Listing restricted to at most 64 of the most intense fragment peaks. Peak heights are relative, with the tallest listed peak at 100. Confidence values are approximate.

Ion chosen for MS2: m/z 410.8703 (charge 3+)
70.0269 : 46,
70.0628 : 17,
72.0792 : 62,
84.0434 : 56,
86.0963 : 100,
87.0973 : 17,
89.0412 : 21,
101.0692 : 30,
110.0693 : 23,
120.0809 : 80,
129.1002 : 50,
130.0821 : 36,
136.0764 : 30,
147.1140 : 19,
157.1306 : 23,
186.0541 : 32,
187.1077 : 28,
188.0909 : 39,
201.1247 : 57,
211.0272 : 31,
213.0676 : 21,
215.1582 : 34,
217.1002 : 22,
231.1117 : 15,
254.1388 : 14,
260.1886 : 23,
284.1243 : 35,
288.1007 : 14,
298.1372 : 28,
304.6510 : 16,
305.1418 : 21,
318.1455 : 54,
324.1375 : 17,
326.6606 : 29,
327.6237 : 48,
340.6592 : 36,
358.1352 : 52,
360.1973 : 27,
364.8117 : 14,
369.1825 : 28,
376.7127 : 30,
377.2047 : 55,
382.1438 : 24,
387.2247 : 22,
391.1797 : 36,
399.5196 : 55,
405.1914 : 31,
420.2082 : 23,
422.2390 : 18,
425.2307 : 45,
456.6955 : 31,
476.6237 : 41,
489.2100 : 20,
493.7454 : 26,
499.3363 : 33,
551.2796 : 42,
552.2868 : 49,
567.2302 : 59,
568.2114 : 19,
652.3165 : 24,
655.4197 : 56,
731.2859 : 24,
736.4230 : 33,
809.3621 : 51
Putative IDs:
1) [Delta:H(2)C(2)]-SMHQGIEFQK: 55%
Peak identities:
86.0963 L/I immonium
120.0809 F immonium
567.2302 b(5)
84.0434 E-H2O immonium
809.3621 b(7)
425.2307 y(7)^2+
551.2796 y(4)
340.6592 b(6)^2+
284.1243 b(5)^2+
405.1914 b(7)^2+
110.0693 H immonium
217.1002 a(2)
147.1140 y(1)
422.2390 y(3)

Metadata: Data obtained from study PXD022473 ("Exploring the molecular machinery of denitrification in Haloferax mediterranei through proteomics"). Sample: Haloferax mediterranei ATCC 33500. Conditions of this sample: strain: R-4 (ATCC 33500); material: membrane fraction (detergent micelles); genotype: wild type; treatment: anaerobic with 50 mM nitrate (denitrifying); time: 6 days anaerobic incubation; medium: 20% salt water with 0.5% yeast extract; extract: Triton X-100 solubilised membrane proteins; method: reversed-phase peptide LC, positive ESI QTOF, Auto MS/MS. Proteins were proteolysed with trypsin. The fragments were produced by CID.